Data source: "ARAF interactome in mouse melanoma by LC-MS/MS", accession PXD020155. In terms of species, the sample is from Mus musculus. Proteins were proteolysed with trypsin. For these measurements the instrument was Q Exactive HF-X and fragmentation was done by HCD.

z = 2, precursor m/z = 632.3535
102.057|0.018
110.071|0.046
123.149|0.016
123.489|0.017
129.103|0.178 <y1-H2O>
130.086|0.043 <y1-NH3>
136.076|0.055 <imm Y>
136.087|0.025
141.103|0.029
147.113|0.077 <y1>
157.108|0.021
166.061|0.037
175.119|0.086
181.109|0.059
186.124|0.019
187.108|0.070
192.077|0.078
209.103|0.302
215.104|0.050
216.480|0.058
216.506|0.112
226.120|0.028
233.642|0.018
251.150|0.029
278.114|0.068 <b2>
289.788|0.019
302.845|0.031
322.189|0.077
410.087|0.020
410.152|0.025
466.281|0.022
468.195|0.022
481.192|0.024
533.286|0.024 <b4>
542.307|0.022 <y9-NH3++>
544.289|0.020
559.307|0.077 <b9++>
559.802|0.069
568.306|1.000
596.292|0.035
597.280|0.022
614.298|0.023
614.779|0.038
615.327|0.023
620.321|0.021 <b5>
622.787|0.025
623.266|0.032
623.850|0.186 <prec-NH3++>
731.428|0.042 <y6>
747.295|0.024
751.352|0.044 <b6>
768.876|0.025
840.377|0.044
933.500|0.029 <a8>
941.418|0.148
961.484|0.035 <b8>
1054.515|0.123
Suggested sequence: YNVRSMPIRK (almost certain)
PTMs: none | Calculated mass: 1262.6918 Da | Intensity explained: 23% | Bond coverage: 6 of 9 | Observed mass: 1262.692 Da